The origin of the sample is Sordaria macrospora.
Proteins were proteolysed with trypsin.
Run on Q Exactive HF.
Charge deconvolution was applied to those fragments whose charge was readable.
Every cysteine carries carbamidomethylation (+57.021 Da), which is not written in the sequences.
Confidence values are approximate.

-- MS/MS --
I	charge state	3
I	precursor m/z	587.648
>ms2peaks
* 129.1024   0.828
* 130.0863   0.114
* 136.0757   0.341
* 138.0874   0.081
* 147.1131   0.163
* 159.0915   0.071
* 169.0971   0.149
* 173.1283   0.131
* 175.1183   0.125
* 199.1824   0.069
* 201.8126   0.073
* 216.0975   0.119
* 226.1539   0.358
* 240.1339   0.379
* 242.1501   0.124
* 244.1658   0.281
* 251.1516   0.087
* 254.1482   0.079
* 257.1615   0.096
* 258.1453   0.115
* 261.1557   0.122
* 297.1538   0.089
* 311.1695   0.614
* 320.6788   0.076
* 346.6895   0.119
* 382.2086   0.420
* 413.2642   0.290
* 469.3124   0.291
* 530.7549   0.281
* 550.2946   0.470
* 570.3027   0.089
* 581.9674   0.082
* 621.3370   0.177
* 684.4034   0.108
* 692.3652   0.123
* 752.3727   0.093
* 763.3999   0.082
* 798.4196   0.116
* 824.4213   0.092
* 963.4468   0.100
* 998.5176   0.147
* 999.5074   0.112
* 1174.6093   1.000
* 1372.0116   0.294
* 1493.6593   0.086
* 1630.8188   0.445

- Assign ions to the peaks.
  {"y1": 147.1131, "y2": 244.1658, "y4": 469.3124, "y9": 998.5176, "b2": 169.0971, "b3": 240.1339, "b4": 311.1695, "b7": 550.2946, "b8": 621.3370, "b9": 692.3652, "b10": 763.3999, "y1-H2O": 129.1024, "y1-NH3": 130.0863, "y2-H2O": 226.1539, "p-NH3+++": 581.9674, "int(PAAAA)": 382.2086}

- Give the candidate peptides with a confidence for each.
  PAAAPAAAAAAEEEAPKPK
Assignment confidence: 0.99

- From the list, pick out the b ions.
  b2, b3, b4, b7, b8, b9 and b10.

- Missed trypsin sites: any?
  No missed cleavages.

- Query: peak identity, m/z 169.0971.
  The ion b2 accounts for m/z 169.0971: the first 2 residues (PA), charge 1+.